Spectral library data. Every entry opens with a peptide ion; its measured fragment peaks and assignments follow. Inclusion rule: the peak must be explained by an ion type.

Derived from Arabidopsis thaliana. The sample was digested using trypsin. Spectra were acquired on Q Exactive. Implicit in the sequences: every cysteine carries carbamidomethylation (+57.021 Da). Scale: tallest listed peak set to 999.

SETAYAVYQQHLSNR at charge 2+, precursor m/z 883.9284
#1 371.149 [236] b4-H2O
#2 389.161 [118] b4
#3 489.272 [115] y4
#4 534.221 [54] b5-H2O
#5 605.252 [73] b6-H2O
#6 608.315 [66] y10(2+)
#7 626.333 [112] y5
#8 754.392 [147] y6
#9 1045.522 [999] y8
#10 1144.586 [705] y9
#11 1215.625 [924] y10
#12 1378.693 [753] y11
Confidence: 0.99

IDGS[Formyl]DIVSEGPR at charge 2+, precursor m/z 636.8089
#1 329.198 [159] y3
#2 458.237 [57] y4
#3 488.200 [77] a5
#4 498.186 [46] b5-H2O
#5 516.187 [68] b5
#6 545.269 [281] y5
#7 644.342 [404] y6
#8 757.425 [153] y7
#9 872.453 [111] y8
#10 987.470 [95] y9
#11 1044.498 [809] y10
#12 1159.522 [999] y11
Confidence: 0.90